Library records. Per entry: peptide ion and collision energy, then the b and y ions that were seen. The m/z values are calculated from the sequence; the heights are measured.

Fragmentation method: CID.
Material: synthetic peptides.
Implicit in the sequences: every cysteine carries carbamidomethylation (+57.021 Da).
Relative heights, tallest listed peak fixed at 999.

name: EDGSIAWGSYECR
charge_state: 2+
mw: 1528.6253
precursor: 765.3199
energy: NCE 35
957.388;999 = y7
1028.425;852 = y8
771.309;720 = y6
714.288;246 = y5
627.255;164 = y4
464.192;115 = y3
573.251;115 = b6
335.150;82 = y2
700.799;82 = y12++
1141.510;82 = y9
502.214;65 = b5
389.130;49 = b4
479.198;49 = y7++
903.384;49 = b9
1355.521;49 = b12
302.098;33 = b3
643.285;33 = y11++
816.352;33 = b8
1066.448;33 = b10
1195.490;33 = b11
1228.542;33 = y10
386.158;16 = y6++
571.258;16 = y9++
614.774;16 = y10++
1285.563;16 = y11

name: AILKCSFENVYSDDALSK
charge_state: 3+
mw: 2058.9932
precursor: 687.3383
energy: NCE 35
581.800;999 = b10++
898.415;939 = y8
735.352;350 = y7
532.266;270 = b9++
663.332;240 = b11++
913.935;180 = b16++
648.320;100 = y6
938.443;100 = y16++
449.711;90 = y8++
426.307;80 = b4
1063.524;80 = b9
1162.593;70 = b10
949.481;60 = b8
673.370;50 = b6
706.848;50 = b12++
857.393;50 = b15++
499.245;40 = y9++
556.267;40 = y10++
737.838;40 = y13++
820.439;40 = b7
881.901;40 = y15++
475.244;30 = b8++
533.293;30 = y5
620.788;30 = y11++
764.361;30 = b13++
821.875;30 = b14++
957.451;30 = b17++
997.484;30 = y9
234.145;20 = y2
298.213;20 = b3
347.229;20 = y3
418.266;20 = y4
586.338;20 = b5
1111.527;20 = y10
817.854;10 = y14++

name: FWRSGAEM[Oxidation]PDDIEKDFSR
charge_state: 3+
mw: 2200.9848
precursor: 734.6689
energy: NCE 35
611.291;999 = y10++
505.251;959 = y8++
781.384;899 = y6
409.219;859 = y3
652.341;849 = y5
897.394;839 = b15++
981.425;779 = b8
834.389;719 = b7
684.809;559 = y11++
524.246;549 = y4
1221.575;470 = y10
1193.504;340 = b10
1009.495;300 = y8
856.875;270 = y15++
894.468;270 = y7
705.347;250 = b6
1308.531;250 = b11
447.738;240 = y7++
491.216;220 = b8++
490.256;200 = b3
654.769;200 = b11++
711.311;190 = b12++
326.674;130 = y5++
813.359;120 = y14++
1027.965;110 = y17++
391.196;100 = y6++
970.928;100 = b16++
1550.658;100 = b13
597.256;90 = b10++
634.310;90 = b5
775.833;90 = b13++
1014.444;80 = b17++
1124.522;80 = y9
784.849;70 = y13++
334.155;60 = b2
839.880;60 = b14++
262.151;50 = y2
417.698;50 = b7++
577.288;50 = b4
562.765;40 = y9++
934.926;40 = y16++
1421.615;40 = b12
245.632;20 = b3++
262.627;20 = y4++
289.148;20 = b4++
353.177;20 = b6++
749.330;20 = y12++
1368.610;20 = y11

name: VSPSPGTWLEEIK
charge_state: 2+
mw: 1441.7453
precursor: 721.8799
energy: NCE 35
628.830;999 = y11++
1072.567;100 = y9
536.787;70 = y9++
672.346;60 = y12++
1256.652;20 = y11
371.193;10 = b4

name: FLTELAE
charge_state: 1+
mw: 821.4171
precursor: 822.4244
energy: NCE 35
675.371;999 = b6
604.334;589 = b5
562.272;250 = y5
491.250;190 = b4
461.224;50 = y4
332.182;30 = y3
362.207;30 = b3
261.160;20 = b2

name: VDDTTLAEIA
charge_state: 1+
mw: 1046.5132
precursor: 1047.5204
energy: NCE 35
958.473;999 = b9
845.389;380 = b8
716.346;80 = b7
645.309;70 = b6
617.350;30 = y6
516.303;20 = y5
532.225;10 = b5

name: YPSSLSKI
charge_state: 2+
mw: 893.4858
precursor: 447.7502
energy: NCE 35
366.219;999 = y7++
634.377;689 = y6
261.123;430 = b2
731.430;320 = y7
635.304;270 = b6
763.398;250 = b7
382.203;190 = b7++
547.345;130 = y5
348.155;110 = b3
260.197;90 = y2
347.229;90 = y3
548.271;80 = b5
317.692;60 = y6++
460.313;60 = y4
132.102;40 = y1
435.187;30 = b4

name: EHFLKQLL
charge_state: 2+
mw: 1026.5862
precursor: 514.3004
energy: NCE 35
448.753;999 = b7++
761.492;614 = y6
449.779;354 = y7++
501.340;323 = y4
267.109;270 = b2
614.424;260 = y5
414.177;250 = b3
245.186;135 = y2
527.261;104 = b4
783.415;83 = b6
896.499;83 = b7
373.245;62 = y3
655.356;52 = b5
392.211;42 = b6++
898.551;42 = y7
328.182;21 = b5++
381.250;21 = y6++
251.173;10 = y4++

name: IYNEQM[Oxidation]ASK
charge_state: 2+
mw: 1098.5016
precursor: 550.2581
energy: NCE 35
823.361;999 = y7
277.155;250 = b2
493.716;190 = y8++
709.319;160 = y6
580.276;120 = y5
986.425;90 = y8
412.184;70 = y7++
520.240;70 = b4
452.217;60 = y4
305.182;50 = y3
953.403;50 = b8
234.145;40 = y2
391.198;40 = b3
866.371;40 = b7
648.299;30 = b5
795.334;20 = b6

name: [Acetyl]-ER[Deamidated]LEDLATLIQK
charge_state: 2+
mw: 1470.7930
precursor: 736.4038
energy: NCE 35
602.387;999 = y5
1197.636;599 = b10
571.272;589 = b4
388.255;529 = y3
673.424;509 = y6
799.383;509 = b6
1030.578;480 = y9
650.877;470 = y11++
901.535;320 = y8
1325.695;250 = b11
686.299;230 = b5
870.420;220 = b7
1084.552;210 = b9
275.171;170 = y2
971.468;150 = b8
435.714;90 = b7++
442.230;70 = b3
329.146;60 = b2
400.195;60 = b6++
1143.662;60 = y10
486.238;50 = b8++

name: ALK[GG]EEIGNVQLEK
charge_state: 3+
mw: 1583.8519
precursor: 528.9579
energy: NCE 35
700.873;999 = y11++
517.298;699 = y4
787.431;480 = y7
450.761;290 = y8++
685.352;270 = b5
730.409;220 = y6
394.219;210 = y7++
399.721;200 = b6++
719.880;200 = b12++
579.804;180 = y10++
798.436;180 = b6
185.128;160 = b2
485.254;160 = b8++
616.366;160 = y5
389.239;150 = y3
427.266;150 = b3
428.232;150 = b7++
598.817;150 = b10++
655.359;140 = b11++
556.309;110 = b4
515.282;100 = y9++
365.708;90 = y6++
276.155;80 = y2
757.415;60 = y12++
308.687;50 = y5++
969.500;50 = b8
343.179;40 = b5++
855.457;40 = b7
900.515;30 = y8
259.153;20 = y4++
534.788;20 = b9++
214.137;10 = b3++
278.658;10 = b4++
1068.568;10 = b9

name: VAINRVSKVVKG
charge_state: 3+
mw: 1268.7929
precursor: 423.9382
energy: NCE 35
550.351;999 = y10++
585.870;670 = y11++
493.809;159 = y9++
402.271;149 = y4
171.113;117 = b2
597.888;53 = b11++
204.134;32 = y2
484.306;32 = b9++
530.366;32 = y5
617.398;32 = y6
303.203;21 = y3
327.208;21 = b6++
533.840;21 = b10++
554.341;21 = b5
277.674;11 = b5++
436.787;11 = y8++
653.409;11 = b6